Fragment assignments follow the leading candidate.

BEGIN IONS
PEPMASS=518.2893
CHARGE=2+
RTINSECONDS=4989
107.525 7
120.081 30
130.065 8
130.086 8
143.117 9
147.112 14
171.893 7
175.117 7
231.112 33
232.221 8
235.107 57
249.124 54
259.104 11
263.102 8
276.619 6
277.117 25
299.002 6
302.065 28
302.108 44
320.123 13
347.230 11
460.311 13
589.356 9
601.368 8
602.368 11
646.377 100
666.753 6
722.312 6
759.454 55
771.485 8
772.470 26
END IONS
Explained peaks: 120.08 imm. F, 130.09 y1-NH3, 147.11 y1, 249.12 a2, 259.10 b2-H2O, 277.12 b2, 347.23 y3, 460.31 y4, 589.36 y5, 646.38 y6, 759.45 y7
Rank 1: EFLGEISIK 0.99
Chemical formula: C48H78N10O15; Theoretical neutral mass: 1034.5648 Da; Precursor mass error: -0.7 ppm; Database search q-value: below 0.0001; Protein match: Biotin carboxylase (BSQ49_03630, A0A3Q8CYB0); Protein positions: 253-261; Organism: Liquorilactobacillus hordei; Measured neutral mass: 1034.564 Da

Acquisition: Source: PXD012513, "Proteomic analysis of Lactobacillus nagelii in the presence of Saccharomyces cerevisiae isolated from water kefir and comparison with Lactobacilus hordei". Sample conditions: organism: Liquorilactobacillus hordei; strain: TMW 1.1822; material: whole culture cells; treatment: none (single culture); time: 10 hour; medium: water kefir medium. Proteolysis was carried out with trypsin. The measurements used Q Exactive HF as the mass spectrometer and HCD for fragmentation.